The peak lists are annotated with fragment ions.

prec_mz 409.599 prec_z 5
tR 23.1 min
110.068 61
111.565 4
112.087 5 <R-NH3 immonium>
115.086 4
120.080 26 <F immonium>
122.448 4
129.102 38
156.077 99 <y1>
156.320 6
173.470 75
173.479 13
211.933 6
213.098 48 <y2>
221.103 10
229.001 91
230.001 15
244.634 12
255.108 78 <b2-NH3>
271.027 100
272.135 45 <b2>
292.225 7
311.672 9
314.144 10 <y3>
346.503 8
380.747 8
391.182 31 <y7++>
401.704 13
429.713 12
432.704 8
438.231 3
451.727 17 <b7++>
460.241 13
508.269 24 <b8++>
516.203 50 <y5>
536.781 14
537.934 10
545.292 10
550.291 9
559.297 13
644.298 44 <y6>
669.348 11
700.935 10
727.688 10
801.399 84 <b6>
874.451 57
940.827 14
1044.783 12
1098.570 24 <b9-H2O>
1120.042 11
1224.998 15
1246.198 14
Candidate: DRPFERTITM[Oxidation]HKDSTGH
Confidence: confident
Chemical formula: C85H134N28O29S
Calculated mass: 2042.9592 Da
Share of listed intensity explained: 45%
Bond coverage: 10 of 16
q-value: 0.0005

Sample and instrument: Organism(s): Homo sapiens. Recorded for this sample: material: B lymphoblastoid cells (EBV-transformed), HLA-DQ8 immunopurified peptides; extract: anti-HLA-DQ immunoaffinity, acid elution. The peptides were analyzed without enzymatic digestion. Instrument: Orbitrap Fusion.